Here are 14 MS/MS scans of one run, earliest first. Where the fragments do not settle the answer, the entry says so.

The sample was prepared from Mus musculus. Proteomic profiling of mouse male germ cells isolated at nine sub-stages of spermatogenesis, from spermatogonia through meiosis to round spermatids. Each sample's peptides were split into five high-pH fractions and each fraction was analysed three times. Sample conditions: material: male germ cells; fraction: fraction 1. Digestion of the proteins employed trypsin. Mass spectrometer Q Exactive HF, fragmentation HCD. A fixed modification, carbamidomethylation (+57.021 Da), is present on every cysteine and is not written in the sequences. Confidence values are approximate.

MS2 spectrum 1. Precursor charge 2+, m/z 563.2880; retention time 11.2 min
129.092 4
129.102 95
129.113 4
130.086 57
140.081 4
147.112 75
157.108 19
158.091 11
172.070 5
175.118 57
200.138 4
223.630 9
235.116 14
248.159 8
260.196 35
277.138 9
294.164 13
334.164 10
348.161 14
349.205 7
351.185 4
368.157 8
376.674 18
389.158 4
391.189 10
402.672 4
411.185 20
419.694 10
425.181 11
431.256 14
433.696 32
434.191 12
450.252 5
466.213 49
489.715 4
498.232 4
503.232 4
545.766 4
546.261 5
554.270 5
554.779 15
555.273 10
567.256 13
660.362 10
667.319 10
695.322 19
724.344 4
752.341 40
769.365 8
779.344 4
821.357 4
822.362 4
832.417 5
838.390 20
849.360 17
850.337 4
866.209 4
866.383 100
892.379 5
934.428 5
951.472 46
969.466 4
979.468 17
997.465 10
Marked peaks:
mz,ion
147.112,y(1) +K
260.196,y(2) +L
431.256,y(4) +GN
660.362,y(6) +TQ
832.417,y(8) +GD
969.466,y(9) +H
294.164,b(2) +RH
351.185,b(3) +G
466.213,b(4) +D
567.256,b(5) +T
695.322,b(6) +Q
348.161,b(6)++
752.341,b(7) +G
376.674,b(7)++
866.383,b(8) +N
433.696,b(8)++
979.468,b(9) +L
129.102,y(1)-H2O
130.086,y(1)-NH3
951.472,y(9)-H2O
277.138,b(2)-NH3
334.164,b(3)-NH3
368.157,b(7)-NH3++
849.360,b(8)-NH3
425.181,b(8)-NH3++
129.113,a(1)
724.344,a(7)
838.390,a(8)
554.779,prec-NH3++
172.070,GN internal
Top hit: RHGDTQGNLK, 99%
Mods: none; Precursor error: -6.4 ppm; Bonds covered: 9 of 9; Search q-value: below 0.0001; Organism: Mus musculus

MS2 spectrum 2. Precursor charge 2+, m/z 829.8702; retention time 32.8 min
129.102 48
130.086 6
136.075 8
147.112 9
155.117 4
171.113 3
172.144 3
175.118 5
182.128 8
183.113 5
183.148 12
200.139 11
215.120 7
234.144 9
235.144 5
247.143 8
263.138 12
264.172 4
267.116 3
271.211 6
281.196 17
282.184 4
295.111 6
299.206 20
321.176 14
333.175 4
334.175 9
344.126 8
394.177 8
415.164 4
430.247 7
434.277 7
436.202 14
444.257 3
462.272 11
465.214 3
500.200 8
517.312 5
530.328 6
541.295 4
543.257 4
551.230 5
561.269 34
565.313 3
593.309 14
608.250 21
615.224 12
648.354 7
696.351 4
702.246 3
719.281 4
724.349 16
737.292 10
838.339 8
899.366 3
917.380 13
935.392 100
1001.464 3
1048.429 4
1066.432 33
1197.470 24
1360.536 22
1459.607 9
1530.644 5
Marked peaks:
mz,ion
147.112,y(1) +K
234.144,y(2) +S
321.176,y(3) +S
436.202,y(4) +D
551.230,y(5) +D
608.250,y(6) +G
737.292,y(7) +E
838.339,y(8) +T
935.392,y(9) +P
1066.432,y(10) +M
1197.470,y(11) +M
1360.536,y(12) +Y
1459.607,y(13) +V
1530.644,y(14) +A
200.139,b(2) +KA
299.206,b(3) +V
462.272,b(4) +Y
593.309,b(5) +M
724.349,b(6) +M
129.102,y(1)-H2O
130.086,y(1)-NH3
719.281,y(7)-H2O
917.380,y(9)-H2O
1048.429,y(10)-H2O
182.128,b(2)-H2O
183.113,b(2)-NH3
281.196,b(3)-H2O
444.257,b(4)-H2O
172.144,a(2)
271.211,a(3)
434.277,a(4)
565.313,a(5)
696.351,a(6)
171.113,AV internal
235.144,VY-CO internal
263.138,VY internal
267.116,YM-CO internal
295.111,YM internal
334.175,AVY internal
394.177,VYM internal
465.214,AVYM internal
500.200,PTEGD internal
615.224,PTEGDD internal
136.075,Imm-Y
Top hit: KAVYMMPTEGDDSSK, 99%
Mods: none; Precursor error: -4.2 ppm; Bonds covered: 14 of 14; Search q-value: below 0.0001; Organism: Mus musculus

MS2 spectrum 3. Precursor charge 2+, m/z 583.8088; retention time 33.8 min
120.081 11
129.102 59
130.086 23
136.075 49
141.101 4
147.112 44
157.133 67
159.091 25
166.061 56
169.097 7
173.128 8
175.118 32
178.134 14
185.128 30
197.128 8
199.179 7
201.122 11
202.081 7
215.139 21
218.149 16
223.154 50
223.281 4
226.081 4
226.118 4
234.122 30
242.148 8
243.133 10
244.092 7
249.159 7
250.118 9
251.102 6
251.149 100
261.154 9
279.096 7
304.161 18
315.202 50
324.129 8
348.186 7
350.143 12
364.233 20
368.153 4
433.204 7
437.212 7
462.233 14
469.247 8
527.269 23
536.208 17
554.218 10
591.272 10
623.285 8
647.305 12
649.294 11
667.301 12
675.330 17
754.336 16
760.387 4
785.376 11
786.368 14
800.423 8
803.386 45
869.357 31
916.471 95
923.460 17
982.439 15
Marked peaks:
mz,ion
175.118,y(1) +R
304.161,y(2) +E
433.204,y(3) +E
675.330,y(5) +IE
803.386,y(6) +Q
916.471,y(7) +I
527.269,y(8)++ +H
251.149,b(2) +IH
364.233,b(3) +I
785.376,y(6)-H2O
786.368,y(6)-NH3
223.154,a(2)
Top hit: IHIQIEEER, 99%
Mods: none; Precursor error: -5.2 ppm; Bonds covered: 7 of 8; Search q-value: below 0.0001; Organism: Mus musculus

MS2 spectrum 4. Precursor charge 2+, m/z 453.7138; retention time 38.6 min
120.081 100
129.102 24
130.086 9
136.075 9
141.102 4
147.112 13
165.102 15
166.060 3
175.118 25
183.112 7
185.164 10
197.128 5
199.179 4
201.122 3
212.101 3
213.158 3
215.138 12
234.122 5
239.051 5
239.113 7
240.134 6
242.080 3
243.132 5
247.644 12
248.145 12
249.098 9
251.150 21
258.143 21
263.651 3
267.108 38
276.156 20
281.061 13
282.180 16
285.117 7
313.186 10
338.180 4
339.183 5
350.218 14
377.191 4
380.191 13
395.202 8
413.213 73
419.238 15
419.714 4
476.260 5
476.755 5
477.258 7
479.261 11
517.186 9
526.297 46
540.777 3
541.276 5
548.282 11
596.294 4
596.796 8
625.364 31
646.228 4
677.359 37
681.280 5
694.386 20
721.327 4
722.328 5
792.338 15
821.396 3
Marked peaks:
mz,ion
175.118,y(1) +R
548.282,y(6)
Top hit: QETGASASR, 80%; else something else, 20%

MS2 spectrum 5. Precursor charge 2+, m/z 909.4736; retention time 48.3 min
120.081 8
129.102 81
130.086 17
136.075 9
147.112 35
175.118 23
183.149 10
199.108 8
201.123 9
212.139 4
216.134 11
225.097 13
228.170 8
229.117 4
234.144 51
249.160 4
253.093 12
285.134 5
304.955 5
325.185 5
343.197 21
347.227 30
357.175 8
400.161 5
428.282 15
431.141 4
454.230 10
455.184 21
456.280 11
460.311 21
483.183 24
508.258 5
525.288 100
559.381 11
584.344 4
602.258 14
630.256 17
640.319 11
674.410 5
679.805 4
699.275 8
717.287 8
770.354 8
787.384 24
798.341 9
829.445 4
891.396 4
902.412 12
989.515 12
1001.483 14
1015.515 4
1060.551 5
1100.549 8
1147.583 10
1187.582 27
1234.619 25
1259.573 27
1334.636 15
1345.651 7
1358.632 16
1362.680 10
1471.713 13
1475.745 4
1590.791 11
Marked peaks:
mz,ion
147.112,y(1) +K
234.144,y(2) +S
347.227,y(3) +L
460.311,y(4) +L
559.381,y(5) +V
674.410,y(6) +D
989.515,y(9) +GEE
1060.551,y(10) +A
1147.583,y(11) +S
1234.619,y(12) +S
1362.680,y(13) +Q
1475.745,y(14) +I
1590.791,y(15) +D
228.170,b(2) +KV
343.197,b(3) +D
456.280,b(4) +I
584.344,b(5) +Q
829.445,b(8) +SSA
1015.515,b(10) +GE
508.258,b(10)++
1259.573,b(12) +ED
1358.632,b(13) +V
1471.713,b(14) +L
129.102,y(1)-H2O
130.086,y(1)-NH3
216.134,y(2)-H2O
1345.651,y(13)-NH3
787.384,y(15)-NH3++
325.185,b(3)-H2O
201.123,LS internal
229.117,DI internal
357.175,DIQ internal
431.141,GEED internal
Top hit: KVDIQSSAGEEDVLLSK, 99%
Mods: none; Precursor error: -5.0 ppm; Bonds covered: 14 of 16; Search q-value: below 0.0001; Organism: Mus musculus

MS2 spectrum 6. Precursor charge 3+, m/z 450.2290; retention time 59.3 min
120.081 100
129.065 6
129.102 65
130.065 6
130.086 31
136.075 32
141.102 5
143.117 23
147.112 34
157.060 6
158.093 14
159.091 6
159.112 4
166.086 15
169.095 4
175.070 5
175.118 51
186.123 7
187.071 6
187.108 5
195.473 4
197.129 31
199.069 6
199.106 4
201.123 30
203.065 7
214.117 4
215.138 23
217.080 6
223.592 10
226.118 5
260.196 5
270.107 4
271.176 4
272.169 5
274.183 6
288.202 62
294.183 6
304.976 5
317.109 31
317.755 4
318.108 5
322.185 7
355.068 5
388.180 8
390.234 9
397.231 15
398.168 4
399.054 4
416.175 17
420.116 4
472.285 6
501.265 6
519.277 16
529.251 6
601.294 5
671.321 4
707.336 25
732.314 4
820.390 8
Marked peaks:
mz,ion
147.112,y(1) +K
390.234,y(4) +GSV
519.277,y(5) +E
707.336,y(7) +GM
203.065,b(2) +SD
317.109,b(3) +N
416.175,b(4) +V
129.102,y(1)-H2O
130.086,y(1)-NH3
187.108,y(4)-NH3++
501.265,y(5)-H2O
398.168,b(4)-H2O
175.070,a(2)
388.180,a(4)
Top hit: SDNVLLGMEGSVK, 99%
Mods: none; Precursor error: -3.9 ppm; Bonds covered: 7 of 12; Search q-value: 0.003; Organism: Mus musculus

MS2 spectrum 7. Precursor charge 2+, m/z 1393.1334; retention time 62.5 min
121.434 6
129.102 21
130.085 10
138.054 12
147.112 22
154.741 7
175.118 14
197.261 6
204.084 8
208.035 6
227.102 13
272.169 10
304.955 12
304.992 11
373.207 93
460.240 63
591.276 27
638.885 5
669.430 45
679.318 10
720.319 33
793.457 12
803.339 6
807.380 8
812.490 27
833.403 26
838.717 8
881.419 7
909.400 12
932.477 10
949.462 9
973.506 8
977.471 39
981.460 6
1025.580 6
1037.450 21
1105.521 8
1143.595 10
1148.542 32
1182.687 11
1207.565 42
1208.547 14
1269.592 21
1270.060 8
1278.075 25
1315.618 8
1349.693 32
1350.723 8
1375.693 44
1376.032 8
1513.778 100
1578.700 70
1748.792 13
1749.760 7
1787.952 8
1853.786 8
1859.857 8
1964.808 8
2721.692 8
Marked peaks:
mz,ion
147.112,y(1) +K
373.207,y(3) +PE
460.240,y(4) +S
591.276,y(5) +M
720.319,y(6) +E
833.403,y(7) +L
932.477,y(8) +V
1148.542,y(10) +SE
1578.700,y(14)
1748.792,y(16) +GL
1278.075,y(24)++
909.400,b(9)
1037.450,b(10) +Q
1207.565,b(12) +GL
1853.786,b(18)
129.102,y(1)-H2O
130.085,y(1)-NH3
1859.857,y(17)-NH3
227.102,EP internal
Top hit: TEPGTATNHQGLPSMDSEVLEMSPEK, 90%
Mods: none; Precursor error: -2.1 ppm; Bonds covered: 12 of 25; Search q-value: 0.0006; Organism: Mus musculus

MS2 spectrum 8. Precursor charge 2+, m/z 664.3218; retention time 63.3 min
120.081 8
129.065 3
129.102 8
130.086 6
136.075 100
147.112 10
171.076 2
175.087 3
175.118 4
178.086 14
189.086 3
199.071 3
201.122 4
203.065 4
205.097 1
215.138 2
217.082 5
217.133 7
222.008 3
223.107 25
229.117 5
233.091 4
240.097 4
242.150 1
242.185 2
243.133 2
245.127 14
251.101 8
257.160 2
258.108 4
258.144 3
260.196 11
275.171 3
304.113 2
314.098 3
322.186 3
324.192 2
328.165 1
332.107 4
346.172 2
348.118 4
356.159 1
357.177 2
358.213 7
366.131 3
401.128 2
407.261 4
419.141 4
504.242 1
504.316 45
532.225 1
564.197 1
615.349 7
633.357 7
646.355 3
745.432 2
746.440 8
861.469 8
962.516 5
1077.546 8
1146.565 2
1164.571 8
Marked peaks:
mz,ion
147.112,y(1) +K
260.196,y(2) +L
407.261,y(3) +F
504.316,y(4) +P
633.357,y(5) +E
746.440,y(6) +I
861.469,y(7) +D
962.516,y(8) +T
1077.546,y(9) +D
1164.571,y(10) +S
251.101,b(2) +YS
366.131,b(3) +D
129.102,y(1)-H2O
130.086,y(1)-NH3
242.185,y(2)-H2O
615.349,y(5)-H2O
1146.565,y(10)-H2O
233.091,b(2)-H2O
348.118,b(3)-H2O
564.197,b(5)-H2O
223.107,a(2)
189.086,DT-CO internal
199.071,DT-H2O internal
201.122,DI-CO internal
203.065,SD internal
215.138,IE-CO internal
217.082,DT internal
217.133,PF-CO internal
229.117,DI internal
243.133,IE internal
245.127,PF internal
304.113,SDT internal
314.098,DTD-H2O internal
332.107,DTD internal
358.213,PFL internal
419.141,SDTD internal
120.081,Imm-F
136.075,Imm-Y
Top hit: YSDTDIEPFLK, 99%
Mods: none; Precursor error: -4.0 ppm; Bonds covered: 10 of 10; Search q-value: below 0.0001; Organism: Mus musculus

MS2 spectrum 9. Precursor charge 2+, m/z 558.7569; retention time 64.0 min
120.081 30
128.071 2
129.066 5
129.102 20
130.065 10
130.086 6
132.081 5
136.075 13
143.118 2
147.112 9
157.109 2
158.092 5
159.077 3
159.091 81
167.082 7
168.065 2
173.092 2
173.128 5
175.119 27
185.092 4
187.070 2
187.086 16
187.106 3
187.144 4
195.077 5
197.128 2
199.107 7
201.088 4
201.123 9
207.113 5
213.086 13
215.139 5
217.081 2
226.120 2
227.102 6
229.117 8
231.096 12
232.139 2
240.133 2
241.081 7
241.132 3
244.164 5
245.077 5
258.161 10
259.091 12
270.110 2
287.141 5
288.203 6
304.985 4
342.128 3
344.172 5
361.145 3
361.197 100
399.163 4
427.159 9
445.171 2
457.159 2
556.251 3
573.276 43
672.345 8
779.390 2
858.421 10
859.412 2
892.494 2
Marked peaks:
mz,ion
175.119,y(1) +R
361.197,y(2) +W
573.276,y(4) +PD
287.141,y(4)++
672.345,y(5) +V
858.421,y(6) +W
259.091,b(2) +EE
445.171,b(3) +W
157.109,y(1)-H2O
158.092,y(1)-NH3
344.172,y(2)-NH3
556.251,y(4)-NH3
241.081,b(2)-H2O
427.159,b(3)-H2O
231.096,a(2)
185.092,PD-CO internal
197.128,VP internal
213.086,PD internal
399.163,PDW internal
159.091,Imm-W
Top hit: EEWVPDWR, 99%
Mods: none; Precursor error: -3.9 ppm; Bonds covered: 5 of 7; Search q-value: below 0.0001; Organism: Mus musculus

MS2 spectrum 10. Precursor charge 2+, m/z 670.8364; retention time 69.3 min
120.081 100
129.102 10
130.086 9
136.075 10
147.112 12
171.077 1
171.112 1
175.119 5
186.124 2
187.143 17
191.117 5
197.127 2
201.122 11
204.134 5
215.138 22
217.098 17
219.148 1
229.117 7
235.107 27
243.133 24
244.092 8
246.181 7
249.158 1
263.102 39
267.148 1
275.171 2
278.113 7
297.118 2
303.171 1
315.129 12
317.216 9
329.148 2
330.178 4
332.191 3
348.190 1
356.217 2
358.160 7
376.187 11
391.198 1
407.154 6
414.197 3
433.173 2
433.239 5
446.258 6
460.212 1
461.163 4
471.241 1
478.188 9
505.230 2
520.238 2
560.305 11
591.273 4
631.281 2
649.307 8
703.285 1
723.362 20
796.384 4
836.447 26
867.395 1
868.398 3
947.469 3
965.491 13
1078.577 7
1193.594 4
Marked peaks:
mz,ion
147.112,y(1) +K
246.181,y(2) +V
317.216,y(3) +A
446.258,y(4) +E
560.305,y(5) +N
723.362,y(6) +Y
836.447,y(7) +L
965.491,y(8) +E
1078.577,y(9) +L
1193.594,y(10) +D
263.102,b(2) +FD
376.187,b(3) +L
505.230,b(4) +E
129.102,y(1)-H2O
130.086,y(1)-NH3
947.469,y(8)-H2O
235.107,a(2)
348.190,a(3)
171.112,AV internal
201.122,DL-CO internal
215.138,LE-CO internal
229.117,DL internal
243.133,LE internal
244.092,NE internal
278.113,YN internal
297.118,NEA-H2O internal
315.129,NEA internal
356.217,LEL internal
358.160,DLE internal
391.198,LYN internal
407.154,YNE internal
414.197,NEAV internal
471.241,DLEL internal
520.238,ELYN internal
120.081,Imm-F
136.075,Imm-Y
Top hit: FDLELYNEAVK, 99%
Mods: none; Precursor error: -5.8 ppm; Bonds covered: 10 of 10; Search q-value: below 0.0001; Organism: Mus musculus

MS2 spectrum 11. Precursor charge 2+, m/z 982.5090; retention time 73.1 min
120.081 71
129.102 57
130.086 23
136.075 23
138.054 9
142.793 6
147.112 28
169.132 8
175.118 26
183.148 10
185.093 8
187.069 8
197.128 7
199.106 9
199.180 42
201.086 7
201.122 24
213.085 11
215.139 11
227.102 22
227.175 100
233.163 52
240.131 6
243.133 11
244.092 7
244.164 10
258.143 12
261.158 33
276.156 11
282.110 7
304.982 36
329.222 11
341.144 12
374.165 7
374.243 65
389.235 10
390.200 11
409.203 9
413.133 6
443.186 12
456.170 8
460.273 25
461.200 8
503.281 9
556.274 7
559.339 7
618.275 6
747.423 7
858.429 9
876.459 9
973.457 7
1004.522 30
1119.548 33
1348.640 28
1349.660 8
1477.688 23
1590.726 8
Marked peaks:
mz,ion
147.112,y(1) +K
276.156,y(2) +E
389.235,y(3) +L
460.273,y(4) +A
559.339,y(5) +V
747.423,y(7) +TS
876.459,y(8) +E
1004.522,y(10) +GA
1119.548,y(11) +D
1348.640,y(13) +TQ
1477.688,y(14) +E
227.175,b(2) +LL
374.243,b(3) +F
129.102,y(1)-H2O
130.086,y(1)-NH3
258.143,y(2)-H2O
199.180,a(2)
201.086,AE internal
215.139,IE-CO internal
233.163,LF-CO internal
243.133,IE internal
244.092,QD internal
261.158,LF internal
390.200,FIE internal
503.281,LFIE internal
120.081,Imm-F
Top hit: LLFIETQDGAETSVALEK, 99%
Mods: none; Precursor error: -5.9 ppm; Bonds covered: 13 of 17; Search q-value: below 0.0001; Organism: Mus musculus

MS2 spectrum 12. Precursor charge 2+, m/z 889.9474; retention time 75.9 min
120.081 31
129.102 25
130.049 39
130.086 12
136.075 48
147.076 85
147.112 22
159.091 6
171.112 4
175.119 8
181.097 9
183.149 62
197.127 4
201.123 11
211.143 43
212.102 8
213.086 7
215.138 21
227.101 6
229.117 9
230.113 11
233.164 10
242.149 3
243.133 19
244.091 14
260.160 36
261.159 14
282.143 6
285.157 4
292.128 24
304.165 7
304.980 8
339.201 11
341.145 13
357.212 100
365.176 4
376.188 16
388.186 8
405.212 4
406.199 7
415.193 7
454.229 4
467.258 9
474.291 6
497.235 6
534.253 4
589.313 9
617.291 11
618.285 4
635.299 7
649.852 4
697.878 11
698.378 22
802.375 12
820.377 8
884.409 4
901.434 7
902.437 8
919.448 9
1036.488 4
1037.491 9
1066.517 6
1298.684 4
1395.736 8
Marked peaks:
mz,ion
147.076,y(1) +Q
260.160,y(2) +L
357.212,y(3) +P
243.133,b(2) +EI
406.199,b(3) +Y
534.253,b(4) +Q
635.299,b(5) +T
820.377,b(7) +QG
919.448,b(8) +V
1066.517,b(9) +F
130.049,y(1)-NH3
242.149,y(2)-H2O
339.201,y(3)-H2O
467.258,y(4)-H2O
388.186,b(3)-H2O
617.291,b(5)-H2O
802.375,b(7)-H2O
901.434,b(8)-H2O
215.138,a(2)
183.149,PL-CO internal
201.123,LD-CO internal
211.143,PL internal
212.102,QT-H2O internal
229.117,LD internal
230.113,QT internal
233.164,FL-CO internal
244.091,DQ internal
261.159,FL internal
285.157,QGV internal
292.128,YQ internal
304.165,GVF internal
341.145,DQP internal
376.188,FLD internal
405.212,IYQ internal
415.193,QTQG internal
454.229,LDQP internal
120.081,Imm-F
136.075,Imm-Y
902.437,b(8)-H2O isotope
Top hit: EIYQTQGVFLDQPLQ, 99%
Mods: none; Precursor error: -4.7 ppm; Bonds covered: 10 of 14; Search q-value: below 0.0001; Organism: Mus musculus

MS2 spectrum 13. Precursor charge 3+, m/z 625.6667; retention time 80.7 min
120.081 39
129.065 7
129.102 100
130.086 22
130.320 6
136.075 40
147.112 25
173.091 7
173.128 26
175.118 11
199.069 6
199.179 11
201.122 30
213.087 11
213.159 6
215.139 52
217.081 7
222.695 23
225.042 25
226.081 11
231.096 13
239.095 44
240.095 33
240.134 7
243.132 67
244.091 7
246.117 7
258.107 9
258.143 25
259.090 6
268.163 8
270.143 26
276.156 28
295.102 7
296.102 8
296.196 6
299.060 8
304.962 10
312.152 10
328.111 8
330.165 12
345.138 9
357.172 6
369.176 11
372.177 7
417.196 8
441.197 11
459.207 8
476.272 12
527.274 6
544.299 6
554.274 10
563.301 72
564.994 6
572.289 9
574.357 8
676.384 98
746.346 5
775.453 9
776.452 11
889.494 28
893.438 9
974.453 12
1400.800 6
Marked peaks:
mz,ion
147.112,y(1) +K
276.156,y(2) +E
476.272,y(4) +SL
563.301,y(5) +S
676.384,y(6) +I
775.453,y(7) +V
889.494,y(8) +N
243.132,b(2) +LE
372.177,b(3) +E
459.207,b(4) +S
572.289,b(5) +L
129.102,y(1)-H2O
130.086,y(1)-NH3
258.143,y(2)-H2O
441.197,b(4)-H2O
554.274,b(5)-H2O
215.139,a(2)
544.299,a(5)
173.091,AT internal
173.128,SL-CO internal
199.069,ES-H2O internal
201.122,SL internal
213.087,TE-H2O internal
213.159,VI internal
217.081,ES internal
226.081,EN-H2O internal
231.096,TE internal
244.091,EN internal
259.090,EE internal
312.152,ESL-H2O internal
330.165,ESL internal
345.138,TEN internal
417.196,SSLE internal
Top hit: LEESLLATENVISSLEK, 99%
Mods: none; Precursor error: -5.4 ppm; Bonds covered: 11 of 16; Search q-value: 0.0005; Organism: Mus musculus

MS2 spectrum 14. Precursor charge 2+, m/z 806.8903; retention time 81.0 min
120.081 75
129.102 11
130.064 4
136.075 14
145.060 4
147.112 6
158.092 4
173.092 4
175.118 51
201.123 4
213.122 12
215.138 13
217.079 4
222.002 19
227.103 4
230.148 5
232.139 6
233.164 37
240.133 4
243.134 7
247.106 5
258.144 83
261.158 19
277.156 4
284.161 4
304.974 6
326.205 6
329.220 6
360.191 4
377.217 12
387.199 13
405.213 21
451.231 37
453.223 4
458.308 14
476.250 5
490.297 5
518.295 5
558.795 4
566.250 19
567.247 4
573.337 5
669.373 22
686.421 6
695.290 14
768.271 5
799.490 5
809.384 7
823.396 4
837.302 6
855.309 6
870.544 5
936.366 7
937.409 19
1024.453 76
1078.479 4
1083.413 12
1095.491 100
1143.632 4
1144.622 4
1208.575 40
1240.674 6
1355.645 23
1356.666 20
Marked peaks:
mz,ion
175.118,y(1) +R
451.231,y(3) +FE
566.250,y(4) +D
695.290,y(5) +E
1024.453,y(8) +SEL
1095.491,y(9) +A
1208.575,y(10) +L
1355.645,y(11) +F
145.060,b(2) +SG
258.144,b(3) +I
405.213,b(4) +F
518.295,b(5) +L
158.092,y(1)-NH3
240.133,b(3)-H2O
387.199,b(4)-H2O
230.148,a(3)
377.217,a(4)
490.297,a(5)
215.138,EL-CO internal
217.079,SE internal
233.164,IF-CO internal
243.134,EL internal
261.158,IF internal
120.081,Imm-F
Top hit: SGIFLASELEDFER, 99%
Mods: none; Precursor error: -7.4 ppm; Bonds covered: 9 of 13; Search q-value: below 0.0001; Organism: Mus musculus